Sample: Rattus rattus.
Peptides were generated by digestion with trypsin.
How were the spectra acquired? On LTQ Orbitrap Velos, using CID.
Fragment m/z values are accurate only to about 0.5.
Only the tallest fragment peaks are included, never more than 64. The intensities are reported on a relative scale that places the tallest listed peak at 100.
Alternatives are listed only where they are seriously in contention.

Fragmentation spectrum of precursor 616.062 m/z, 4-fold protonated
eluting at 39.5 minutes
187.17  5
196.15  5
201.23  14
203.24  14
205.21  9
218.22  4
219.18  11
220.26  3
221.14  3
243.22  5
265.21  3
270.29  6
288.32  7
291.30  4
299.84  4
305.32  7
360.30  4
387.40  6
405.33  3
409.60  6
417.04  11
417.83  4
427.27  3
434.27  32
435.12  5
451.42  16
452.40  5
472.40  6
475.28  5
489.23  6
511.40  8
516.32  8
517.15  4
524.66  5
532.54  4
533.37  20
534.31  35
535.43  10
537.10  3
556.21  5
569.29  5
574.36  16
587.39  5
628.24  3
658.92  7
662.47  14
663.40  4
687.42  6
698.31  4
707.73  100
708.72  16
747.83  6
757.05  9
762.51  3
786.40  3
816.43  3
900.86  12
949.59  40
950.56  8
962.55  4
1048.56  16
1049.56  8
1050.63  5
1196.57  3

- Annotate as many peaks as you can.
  [(451.42, "y1"), (299.84, "y2^2"), (658.92, "y8^2"), (707.73, "y9^2"), (757.05, "y10^2"), (900.86, "y13^2"), (434.27, "b1"), (533.37, "b2"), (662.47, "b3"), (949.59, "b6"), (1048.56, "b7"), (816.43, "b5-H2O"), (435.12, "b1 13C"), (452.40, "y1 13C"), (663.40, "b3 13C"), (950.56, "b6 13C"), (1049.56, "b7 13C")]

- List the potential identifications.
  [iTRAQ8plex]-EVEGDDVPESIM[Oxidation]LEM[Oxidation]K[iTRAQ8plex] (confident)